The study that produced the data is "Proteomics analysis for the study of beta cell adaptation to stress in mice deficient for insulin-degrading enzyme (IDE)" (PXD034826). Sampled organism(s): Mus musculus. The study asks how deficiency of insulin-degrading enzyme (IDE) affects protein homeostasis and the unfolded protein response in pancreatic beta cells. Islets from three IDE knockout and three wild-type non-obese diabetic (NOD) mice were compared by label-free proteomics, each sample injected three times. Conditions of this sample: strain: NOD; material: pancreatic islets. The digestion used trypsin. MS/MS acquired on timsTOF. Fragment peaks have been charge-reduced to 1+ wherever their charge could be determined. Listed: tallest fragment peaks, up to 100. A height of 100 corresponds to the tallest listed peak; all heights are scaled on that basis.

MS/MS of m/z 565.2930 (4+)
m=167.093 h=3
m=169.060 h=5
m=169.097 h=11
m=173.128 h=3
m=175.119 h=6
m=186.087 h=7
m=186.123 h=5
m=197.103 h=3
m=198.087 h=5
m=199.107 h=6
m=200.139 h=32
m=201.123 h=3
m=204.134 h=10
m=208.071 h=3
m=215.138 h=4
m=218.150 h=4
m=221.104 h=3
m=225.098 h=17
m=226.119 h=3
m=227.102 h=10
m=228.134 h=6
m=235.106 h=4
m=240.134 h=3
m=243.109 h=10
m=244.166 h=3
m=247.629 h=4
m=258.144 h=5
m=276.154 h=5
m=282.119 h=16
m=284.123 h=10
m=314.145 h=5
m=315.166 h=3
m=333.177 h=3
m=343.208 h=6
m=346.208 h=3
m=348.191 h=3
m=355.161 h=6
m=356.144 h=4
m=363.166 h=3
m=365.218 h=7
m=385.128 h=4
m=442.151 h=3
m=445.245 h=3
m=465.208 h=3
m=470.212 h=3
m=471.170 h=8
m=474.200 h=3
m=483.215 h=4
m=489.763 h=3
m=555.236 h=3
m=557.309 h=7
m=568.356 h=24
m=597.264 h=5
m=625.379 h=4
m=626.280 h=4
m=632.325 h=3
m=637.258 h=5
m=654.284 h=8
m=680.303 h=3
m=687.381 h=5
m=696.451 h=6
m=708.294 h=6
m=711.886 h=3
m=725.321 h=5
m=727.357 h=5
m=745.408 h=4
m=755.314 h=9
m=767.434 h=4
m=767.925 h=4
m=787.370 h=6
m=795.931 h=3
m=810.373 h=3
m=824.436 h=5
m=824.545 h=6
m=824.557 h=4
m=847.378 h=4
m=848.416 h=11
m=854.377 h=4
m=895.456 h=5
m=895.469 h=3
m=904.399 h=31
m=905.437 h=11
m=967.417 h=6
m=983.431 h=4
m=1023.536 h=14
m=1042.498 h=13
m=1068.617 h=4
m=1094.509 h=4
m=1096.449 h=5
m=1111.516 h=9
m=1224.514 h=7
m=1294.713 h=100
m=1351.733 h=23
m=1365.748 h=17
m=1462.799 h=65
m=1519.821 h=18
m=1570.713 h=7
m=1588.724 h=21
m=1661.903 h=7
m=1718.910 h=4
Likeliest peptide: (cam)-GQAGPEGAAPAPEEDKKPKPAR (65%) / GQAGPE(cam)GAAPAPEEDKKPKPAR (5%) / another sequence or form (30%)
Too few site-determining ions to place the modification firmly.
Precursor neutral mass: 2257.143 Da
Annotation (best match): 175.12: y(1); 343.21: y(3); 568.36: y(5); 696.45: y(6); 824.55: y(7); 1068.62: y(9); 1294.71: y(11); 1365.75: y(12); 1462.80: y(13); 1661.90: y(16); 243.11: b(2); 314.15: b(3); 597.26: b(6); 654.28: b(7); 725.32: b(8); 225.10: b(2)-H2O; 637.26: b(7)-NH3; 708.29: b(8)-NH3; 226.12: internal AGP; 240.13: internal AAP; 284.12: internal GPE; 355.16: internal AGPE; 356.14: internal PEE; 471.17: internal PEED; 727.36: internal PEEDKK